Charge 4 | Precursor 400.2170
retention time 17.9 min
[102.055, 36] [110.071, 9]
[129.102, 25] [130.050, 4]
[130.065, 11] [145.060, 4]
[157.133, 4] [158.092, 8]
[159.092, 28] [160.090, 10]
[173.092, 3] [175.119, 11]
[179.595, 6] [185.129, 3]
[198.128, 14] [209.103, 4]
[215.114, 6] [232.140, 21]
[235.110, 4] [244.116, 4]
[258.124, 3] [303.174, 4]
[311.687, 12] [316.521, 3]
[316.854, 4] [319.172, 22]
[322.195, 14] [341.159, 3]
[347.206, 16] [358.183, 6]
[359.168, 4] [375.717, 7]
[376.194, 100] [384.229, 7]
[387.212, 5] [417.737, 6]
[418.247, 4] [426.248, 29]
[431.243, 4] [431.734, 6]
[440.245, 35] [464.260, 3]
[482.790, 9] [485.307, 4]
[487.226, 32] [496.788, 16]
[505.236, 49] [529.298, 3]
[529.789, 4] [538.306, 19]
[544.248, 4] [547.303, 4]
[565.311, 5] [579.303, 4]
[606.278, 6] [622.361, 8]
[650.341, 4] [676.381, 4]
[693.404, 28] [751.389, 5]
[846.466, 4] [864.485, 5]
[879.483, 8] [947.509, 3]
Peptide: KTAIAHAWLTEGSGR
How sure: 99%
Mods: none | Molecular formula: C70H112N22O21 | Share of listed intensity explained: 73% | Bonds covered: 10 of 14 | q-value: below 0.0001 | Organism: Akkermansia muciniphila | Neutral mass: 1596.839 Da
Annotation: 175.119 (y1) | 232.140 (y2) | 319.172 (y3) | 160.090 (y3^2) | 376.194 (y4) | 505.236 (y5) | 606.278 (y6) | 485.307 (b5) | 622.361 (b6) | 311.687 (b6^2) | 693.404 (b7) | 347.206 (b7^2) | 879.483 (b8) | 440.245 (b8^2) | 496.788 (b9^2) | 158.092 (y1-NH3) | 215.114 (y2-NH3) | 358.183 (y4-H2O) | 359.168 (y4-NH3) | 179.595 (y4-H2O^2) | 487.226 (y5-H2O) | 244.116 (y5-H2O^2) | 303.174 (b6-NH3^2) | 676.381 (b7-NH3) | 431.243 (b8-H2O^2) | 431.734 (b8-NH3^2) | 538.306 (b10-H2O^2) | 145.060 (GS internal) | 157.133 (AI-CO internal) | 173.092 (TA internal) | 185.129 (AI internal) | 209.103 (AH internal) | 258.124 (AW internal) | 102.055 (immonium E) | 110.071 (immonium H) | 159.092 (immonium W)

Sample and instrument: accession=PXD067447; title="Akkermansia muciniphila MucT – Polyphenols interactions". The sample under study is from Akkermansia muciniphila ATCC BAA-835. Conditions of this sample: strain: MucT (ATCC BAA-835); material: cells; medium: basal medium; treatment: vehicle control; time: 21 h. The protease used was trypsin. Instrument and fragmentation method: Orbitrap Exploris 480, HCD.